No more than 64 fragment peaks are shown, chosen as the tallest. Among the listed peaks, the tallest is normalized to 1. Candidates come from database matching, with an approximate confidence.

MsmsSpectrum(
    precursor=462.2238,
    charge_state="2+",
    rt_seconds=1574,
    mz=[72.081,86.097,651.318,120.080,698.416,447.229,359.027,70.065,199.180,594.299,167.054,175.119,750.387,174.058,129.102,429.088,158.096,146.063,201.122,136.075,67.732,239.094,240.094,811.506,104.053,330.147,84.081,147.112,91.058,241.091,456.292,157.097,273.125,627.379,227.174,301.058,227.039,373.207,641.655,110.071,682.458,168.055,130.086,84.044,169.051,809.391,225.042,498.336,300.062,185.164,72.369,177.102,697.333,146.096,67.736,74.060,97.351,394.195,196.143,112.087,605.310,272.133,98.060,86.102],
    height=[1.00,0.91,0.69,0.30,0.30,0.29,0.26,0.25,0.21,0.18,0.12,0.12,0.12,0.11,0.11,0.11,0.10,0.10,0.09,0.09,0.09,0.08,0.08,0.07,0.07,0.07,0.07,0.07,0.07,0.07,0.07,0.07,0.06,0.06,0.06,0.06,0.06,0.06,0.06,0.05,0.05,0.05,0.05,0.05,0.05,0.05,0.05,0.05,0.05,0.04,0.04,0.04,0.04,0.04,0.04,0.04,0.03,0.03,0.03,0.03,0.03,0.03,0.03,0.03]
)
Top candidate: (ac)-MVGFGTNR
Conf.: 99%
Lower-ranked matches: -
PTMs: acetylation on the N-terminus; Chemical formula: C39H62N12O12S; Error: -0.0 ppm; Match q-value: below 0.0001
Peak annotations: 72.081 (immonium V); 74.060 (immonium T); 104.053 (immonium M); 112.087 (immonium R-NH3); 120.080 (immonium F); 129.102 (int VG-CO); 146.063 (a1); 157.097 (int VG); 174.058 (b1); 175.119 (y1); 272.133 (y2-NH3); 273.125 (b2); 330.147 (b3); 447.229 (y4); 594.299 (y5); 651.318 (y6); 750.387 (y7)
Likely also present: ILAELLPR, charge 2, m/z 462.80; its peaks: 227.174 (b2); 498.336 (y4); 627.379 (y5); 698.416 (y6); 811.506 (y7)

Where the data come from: Species: Canis lupus lupus. Sample conditions: material: periodontal ligament stem cells. The digesting enzyme was trypsin. Mass spectrometer used: Q Exactive.